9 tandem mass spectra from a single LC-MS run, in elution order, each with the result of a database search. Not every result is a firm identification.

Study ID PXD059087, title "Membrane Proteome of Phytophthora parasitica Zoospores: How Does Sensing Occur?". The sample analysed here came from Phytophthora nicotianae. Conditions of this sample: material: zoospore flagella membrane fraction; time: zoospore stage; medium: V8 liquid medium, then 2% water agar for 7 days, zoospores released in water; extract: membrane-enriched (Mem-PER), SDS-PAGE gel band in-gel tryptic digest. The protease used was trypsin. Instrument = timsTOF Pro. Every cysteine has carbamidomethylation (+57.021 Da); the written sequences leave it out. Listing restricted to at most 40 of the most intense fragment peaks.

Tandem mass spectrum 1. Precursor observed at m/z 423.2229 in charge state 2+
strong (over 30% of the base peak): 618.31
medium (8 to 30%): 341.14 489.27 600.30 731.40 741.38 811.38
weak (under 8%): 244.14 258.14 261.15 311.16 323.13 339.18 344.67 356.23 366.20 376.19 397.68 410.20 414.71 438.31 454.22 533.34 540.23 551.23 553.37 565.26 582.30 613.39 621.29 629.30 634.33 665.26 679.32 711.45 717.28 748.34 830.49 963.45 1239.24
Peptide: NIELDNK
How sure: fairly high, 90%
Other possibilities: none
Fragment annotation: 261.15 [y2], 366.20 [y6^2], 376.19 [y3], 414.71 [p-NH3^2], 489.27 [y4], 600.30 [y5-H2O], 618.31 [y5], 731.40 [y6]

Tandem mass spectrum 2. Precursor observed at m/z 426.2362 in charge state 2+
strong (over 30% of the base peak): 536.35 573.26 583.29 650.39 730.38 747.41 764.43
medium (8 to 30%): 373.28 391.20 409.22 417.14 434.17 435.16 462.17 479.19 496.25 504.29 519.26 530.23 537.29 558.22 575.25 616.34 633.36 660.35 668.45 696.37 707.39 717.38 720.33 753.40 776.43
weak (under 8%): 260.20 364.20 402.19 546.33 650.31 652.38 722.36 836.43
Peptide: SNNYLIK
How sure: fairly high, 90%
Other possibilities: none
Fragment annotation: 260.20 [y2], 373.28 [y3], 391.20 [internal-NYL], 462.17 [b4-NH3], 479.19 [b4], 504.29 [internal-NYLI], 536.35 [y4], 575.25 [b5-NH3], 633.36 [y5-NH3], 650.39 [y5], 747.41 [y6-NH3], 764.43 [y6]

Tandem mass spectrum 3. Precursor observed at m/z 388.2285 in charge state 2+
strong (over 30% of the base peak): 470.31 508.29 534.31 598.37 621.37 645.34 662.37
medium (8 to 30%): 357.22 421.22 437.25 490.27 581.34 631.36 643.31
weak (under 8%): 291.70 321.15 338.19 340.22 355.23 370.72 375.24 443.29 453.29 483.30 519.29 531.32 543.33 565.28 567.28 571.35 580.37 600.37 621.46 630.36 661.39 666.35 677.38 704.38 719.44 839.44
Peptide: GPIAVYR
How sure: very low, 35%
Other possibilities: none
Fragment annotation: 321.15 [y2-NH3], 437.25 [y3], 508.29 [y4], 621.37 [y5]

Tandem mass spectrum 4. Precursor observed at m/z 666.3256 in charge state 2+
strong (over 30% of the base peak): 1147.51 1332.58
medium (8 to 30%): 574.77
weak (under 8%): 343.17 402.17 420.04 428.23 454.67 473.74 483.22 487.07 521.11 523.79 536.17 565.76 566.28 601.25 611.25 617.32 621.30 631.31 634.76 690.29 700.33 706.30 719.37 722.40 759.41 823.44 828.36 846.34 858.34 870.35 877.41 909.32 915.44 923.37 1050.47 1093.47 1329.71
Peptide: none found

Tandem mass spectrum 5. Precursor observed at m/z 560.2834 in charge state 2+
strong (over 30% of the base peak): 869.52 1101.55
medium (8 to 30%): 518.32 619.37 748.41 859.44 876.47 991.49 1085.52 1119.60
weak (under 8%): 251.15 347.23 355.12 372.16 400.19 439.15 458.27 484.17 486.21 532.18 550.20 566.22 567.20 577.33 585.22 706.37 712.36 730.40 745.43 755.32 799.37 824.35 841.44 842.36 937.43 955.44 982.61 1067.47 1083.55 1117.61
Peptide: unidentified

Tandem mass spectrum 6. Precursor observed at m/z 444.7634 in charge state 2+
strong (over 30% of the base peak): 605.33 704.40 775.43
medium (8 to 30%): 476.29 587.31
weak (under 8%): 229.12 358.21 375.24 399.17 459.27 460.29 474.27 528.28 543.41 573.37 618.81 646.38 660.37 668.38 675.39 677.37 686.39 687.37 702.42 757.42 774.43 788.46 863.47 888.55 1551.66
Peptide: IAVETSLR
How sure: high, 98%
Other possibilities: none
Fragment annotation: 229.12 [internal-VE], 358.21 [y3-NH3], 375.24 [y3], 476.29 [y4], 587.31 [y5-H2O], 605.33 [y5], 686.39 [y6-H2O], 687.37 [y6-NH3], 704.40 [y6], 757.42 [y7-H2O], 775.43 [y7]

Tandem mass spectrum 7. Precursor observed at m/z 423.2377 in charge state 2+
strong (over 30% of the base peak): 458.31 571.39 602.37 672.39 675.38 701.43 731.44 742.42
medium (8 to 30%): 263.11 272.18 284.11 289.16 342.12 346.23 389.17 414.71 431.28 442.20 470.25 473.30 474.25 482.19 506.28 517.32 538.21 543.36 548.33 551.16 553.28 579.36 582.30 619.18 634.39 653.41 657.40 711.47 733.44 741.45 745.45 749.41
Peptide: NCLLGLR
How sure: low, 45%
Other possibilities: none
Fragment annotation: 458.31 [y4], 571.39 [y5]

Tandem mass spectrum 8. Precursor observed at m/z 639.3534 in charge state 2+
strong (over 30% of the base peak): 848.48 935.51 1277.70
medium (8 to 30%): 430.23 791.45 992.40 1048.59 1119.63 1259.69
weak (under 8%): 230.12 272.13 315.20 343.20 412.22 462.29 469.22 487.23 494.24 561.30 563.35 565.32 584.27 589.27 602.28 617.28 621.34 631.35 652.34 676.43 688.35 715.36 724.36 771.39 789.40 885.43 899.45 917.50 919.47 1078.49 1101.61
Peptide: not identified

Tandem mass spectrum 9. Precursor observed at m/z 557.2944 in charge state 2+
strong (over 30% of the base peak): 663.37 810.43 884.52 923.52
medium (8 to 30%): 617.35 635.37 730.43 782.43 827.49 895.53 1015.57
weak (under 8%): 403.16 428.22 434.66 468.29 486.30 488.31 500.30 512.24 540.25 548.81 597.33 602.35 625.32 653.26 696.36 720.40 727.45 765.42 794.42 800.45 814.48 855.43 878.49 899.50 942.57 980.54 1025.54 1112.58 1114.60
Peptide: none found
Some peaks fit a peptide that may have been co-isolated: VMGPLEDILK (2+, m/z 557.81): 488.31 [y4], 617.35 [y5], 730.43 [y6], 827.49 [y7], 855.43 [b8], 884.52 [y8]